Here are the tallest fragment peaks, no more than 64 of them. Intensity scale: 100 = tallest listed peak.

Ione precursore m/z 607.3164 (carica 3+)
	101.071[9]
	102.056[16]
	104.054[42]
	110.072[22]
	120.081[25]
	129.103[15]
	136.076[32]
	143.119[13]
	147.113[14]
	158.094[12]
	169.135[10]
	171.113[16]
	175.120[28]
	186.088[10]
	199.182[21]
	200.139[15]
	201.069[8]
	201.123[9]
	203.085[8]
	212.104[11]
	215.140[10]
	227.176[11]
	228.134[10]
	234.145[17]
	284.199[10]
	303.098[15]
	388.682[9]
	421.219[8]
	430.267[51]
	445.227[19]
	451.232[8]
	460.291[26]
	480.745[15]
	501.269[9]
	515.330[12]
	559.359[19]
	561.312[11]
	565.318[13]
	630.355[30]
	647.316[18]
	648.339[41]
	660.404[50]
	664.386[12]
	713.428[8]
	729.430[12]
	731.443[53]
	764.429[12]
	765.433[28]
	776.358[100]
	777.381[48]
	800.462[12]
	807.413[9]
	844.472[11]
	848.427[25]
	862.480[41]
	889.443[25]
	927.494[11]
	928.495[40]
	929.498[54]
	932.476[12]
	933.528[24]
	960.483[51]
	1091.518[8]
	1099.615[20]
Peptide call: SSVNLLMANLESMPVSK
How sure: 0.90
Next best: none
PTMs: none
Formula: C77H134N20O26S2
Share of listed intensity explained: 19%
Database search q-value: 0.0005
Protein: Calcium-dependent secretion activator 1 (CADPS, Q9ULU8)
Species: Homo sapiens
Neutral mass: 1818.927 Da
Order not shown by the fragments: S1-L5, L6-L10, P14-V15
Peak labels: [(102.056, "imm. E"), (104.054, "imm. M"), (129.103, "y1-H2O"), (147.113, "y1"), (234.145, "y2"), (430.267, "y4"), (501.269, "b5"), (561.312, "y5"), (648.339, "y6"), (777.381, "y7")]
Apparently also in the isolation window: LGIYTVLFER, 2+, precursor 605.85. Ions: b2 171.113, y1 175.120, b3 284.199, y3 451.232, y6 764.429, y7 927.494

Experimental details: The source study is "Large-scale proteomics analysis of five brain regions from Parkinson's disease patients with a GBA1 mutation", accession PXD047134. Taxon: Homo sapiens. Sample details: material: brain tissue; clinical group: idiopathic Parkinson's disease. Protease for the digest: trypsin. Instrument = Q Exactive HF; fragmentation = HCD.